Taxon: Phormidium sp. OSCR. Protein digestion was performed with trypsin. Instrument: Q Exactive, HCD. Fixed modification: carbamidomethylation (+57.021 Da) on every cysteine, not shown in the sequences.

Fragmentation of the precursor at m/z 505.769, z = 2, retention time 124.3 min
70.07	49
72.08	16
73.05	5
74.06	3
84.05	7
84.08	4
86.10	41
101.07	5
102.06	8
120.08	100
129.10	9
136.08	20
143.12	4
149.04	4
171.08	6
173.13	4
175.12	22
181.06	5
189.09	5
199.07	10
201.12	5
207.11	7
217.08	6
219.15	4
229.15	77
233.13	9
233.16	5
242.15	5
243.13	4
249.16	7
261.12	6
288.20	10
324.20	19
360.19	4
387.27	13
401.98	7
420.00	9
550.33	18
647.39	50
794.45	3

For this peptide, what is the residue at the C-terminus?
R = arginine.

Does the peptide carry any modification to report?
Modifications to report: none.

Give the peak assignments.
120.08 [imm. F]; 647.39 [y5]; 70.07 [imm. P]; 86.10 [imm. L/I]; 175.12 [y1]; 136.08 [imm. Y]; 324.20 [y5++]; 550.33 [y4]; 72.08 [imm. V]; 387.27 [y3]; 199.07 [b2-H2O]; 288.20 [y2]; 233.13 [PY-CO internal]; 102.06 [a1]; 84.05 [imm. E-H2O]; 261.12 [PY internal]; 217.08 [b2]; 189.09 [a2]; 360.19 [PYV internal]; 794.45 [y6]

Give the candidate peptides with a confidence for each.
ESFPYVIR
Est. probability: 0.99

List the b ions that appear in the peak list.
b2.

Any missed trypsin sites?
Zero.

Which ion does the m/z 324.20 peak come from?
m/z 324.20 is assigned as y5++, that is, the last 5 residues (PYVIR), charge 2+.

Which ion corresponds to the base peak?
The ion at m/z 120.08 is imm. F, corresponding to the immonium ion of phenylalanine.